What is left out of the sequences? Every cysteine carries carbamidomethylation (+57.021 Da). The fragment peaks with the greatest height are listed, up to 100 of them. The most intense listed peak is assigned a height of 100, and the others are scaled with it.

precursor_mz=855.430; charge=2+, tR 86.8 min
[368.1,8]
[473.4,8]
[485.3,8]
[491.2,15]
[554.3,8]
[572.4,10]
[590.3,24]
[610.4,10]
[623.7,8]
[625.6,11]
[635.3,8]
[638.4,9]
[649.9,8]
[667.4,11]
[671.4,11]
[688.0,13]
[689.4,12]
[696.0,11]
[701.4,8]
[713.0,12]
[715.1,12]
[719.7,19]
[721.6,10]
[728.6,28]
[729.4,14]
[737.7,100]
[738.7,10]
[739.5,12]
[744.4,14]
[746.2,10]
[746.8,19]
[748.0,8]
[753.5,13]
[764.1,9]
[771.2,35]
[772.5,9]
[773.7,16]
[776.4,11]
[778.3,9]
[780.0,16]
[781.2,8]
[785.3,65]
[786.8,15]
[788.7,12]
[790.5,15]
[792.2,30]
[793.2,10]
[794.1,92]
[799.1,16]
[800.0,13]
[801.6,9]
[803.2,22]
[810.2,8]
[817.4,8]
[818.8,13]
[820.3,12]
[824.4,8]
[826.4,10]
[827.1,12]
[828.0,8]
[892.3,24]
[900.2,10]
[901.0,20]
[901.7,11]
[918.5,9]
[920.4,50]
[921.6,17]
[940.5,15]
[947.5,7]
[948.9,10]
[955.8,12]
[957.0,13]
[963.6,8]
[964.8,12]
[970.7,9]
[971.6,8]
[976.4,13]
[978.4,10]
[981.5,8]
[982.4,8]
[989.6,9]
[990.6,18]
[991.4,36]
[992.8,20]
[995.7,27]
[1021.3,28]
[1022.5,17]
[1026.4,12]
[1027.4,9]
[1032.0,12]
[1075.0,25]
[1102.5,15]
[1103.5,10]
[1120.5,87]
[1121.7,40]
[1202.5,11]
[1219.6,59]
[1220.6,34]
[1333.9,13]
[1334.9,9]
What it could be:
1. DLGFCKAQTVVNGTLS - 0.99
Theoretical neutral mass: 1708.8454 Da
Intensity explained: 28%
Backbone bonds with an ion: 7 of 15
Source protein: tRNA-aminoacylation cofactor arc1 (SPAC30C2.04, Q9P6K7)
Taxon: Schizosaccharomyces pombe
Observed mass: 1708.845 Da
Peak annotations: 491.2 y5 | 590.3 y6 | 689.4 y7 | 713.0 y13++ | 790.5 y8 | 792.2 b7 | 793.2 b7 isotope | 918.5 y9 | 920.4 b8 | 989.6 y10 | 1021.3 b9 | 1022.5 b9 isotope | 1102.5 b10-H2O | 1120.5 b10 | 1121.7 b10 isotope | 1202.5 b11-NH3 | 1219.6 b11 | 1220.6 b11 isotope

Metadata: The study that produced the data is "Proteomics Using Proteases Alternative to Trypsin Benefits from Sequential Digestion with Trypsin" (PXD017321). Species: Schizosaccharomyces pombe OY26. Acquired on LTQ Orbitrap Elite with CID. The fragment scans are low resolution (about ±0.5 m/z).